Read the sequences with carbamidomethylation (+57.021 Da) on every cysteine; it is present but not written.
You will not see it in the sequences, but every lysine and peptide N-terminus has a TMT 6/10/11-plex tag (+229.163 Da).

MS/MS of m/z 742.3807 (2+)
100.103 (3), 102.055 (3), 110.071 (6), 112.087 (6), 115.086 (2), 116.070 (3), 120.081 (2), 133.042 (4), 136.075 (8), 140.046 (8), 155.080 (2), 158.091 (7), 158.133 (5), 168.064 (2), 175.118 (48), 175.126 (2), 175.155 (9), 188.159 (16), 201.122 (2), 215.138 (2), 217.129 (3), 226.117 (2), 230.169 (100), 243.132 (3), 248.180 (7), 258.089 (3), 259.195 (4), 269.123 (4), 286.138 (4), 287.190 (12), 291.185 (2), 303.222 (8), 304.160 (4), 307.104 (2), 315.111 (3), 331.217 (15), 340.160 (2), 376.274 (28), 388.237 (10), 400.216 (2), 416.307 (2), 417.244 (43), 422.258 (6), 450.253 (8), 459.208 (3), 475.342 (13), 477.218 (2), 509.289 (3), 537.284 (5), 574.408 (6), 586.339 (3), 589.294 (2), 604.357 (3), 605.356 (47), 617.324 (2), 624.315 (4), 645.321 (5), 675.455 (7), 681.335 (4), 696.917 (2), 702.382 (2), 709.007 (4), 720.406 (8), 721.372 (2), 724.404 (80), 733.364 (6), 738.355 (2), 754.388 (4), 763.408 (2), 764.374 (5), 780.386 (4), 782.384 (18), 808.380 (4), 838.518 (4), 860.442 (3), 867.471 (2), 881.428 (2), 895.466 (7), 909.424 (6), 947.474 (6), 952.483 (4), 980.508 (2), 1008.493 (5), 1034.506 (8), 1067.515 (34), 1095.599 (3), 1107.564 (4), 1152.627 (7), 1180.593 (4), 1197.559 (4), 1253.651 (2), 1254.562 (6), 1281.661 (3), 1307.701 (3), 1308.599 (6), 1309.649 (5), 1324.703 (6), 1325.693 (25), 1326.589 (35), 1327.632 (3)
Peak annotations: y1 +R at 175.118, y2 +E at 304.160, y3 +L at 417.244, y5 +GD at 589.294, y8 +GTI at 860.442, y9 +S at 947.474, y10 +S at 1034.506, y11 +Y at 1197.559, b1 +G at 287.190, b2 +Y at 450.253, b3 +S at 537.284, b4 +S at 624.315, b5 +G at 681.335, b6 +T at 782.384, b7 +I at 895.466, b8 +G at 952.483, b9 +D at 1067.515, b10 +L at 1180.593, b11 +E at 1309.649, y1-NH3 at 158.091, y3-NH3 at 400.216, b6-H2O at 764.374, a1 at 259.195, a2 at 422.258, a3 at 509.289, a6 at 754.388, a7 at 867.471, int IGD at 286.138, Imm-E at 102.055, Imm-R-NH3 at 112.087, Imm-Y at 136.075, intact tag at 230.169
Sequence: GYSSGTIGDLER
Estimated probability: 99%
Modified residues: only the fixed ones; Explained intensity: 43%; Bonds covered: 11 of 11; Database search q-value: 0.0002; Protein's organism: Nematostella vectensis; Neutral mass: 1482.747 Da; Order taken from the database: none

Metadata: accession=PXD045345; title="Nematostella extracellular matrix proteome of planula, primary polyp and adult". The sample originates from Nematostella vectensis. Recorded for this sample: material: decellularized mesoglea (extracellular matrix). The digestion used trypsin. Instrument = Q Exactive.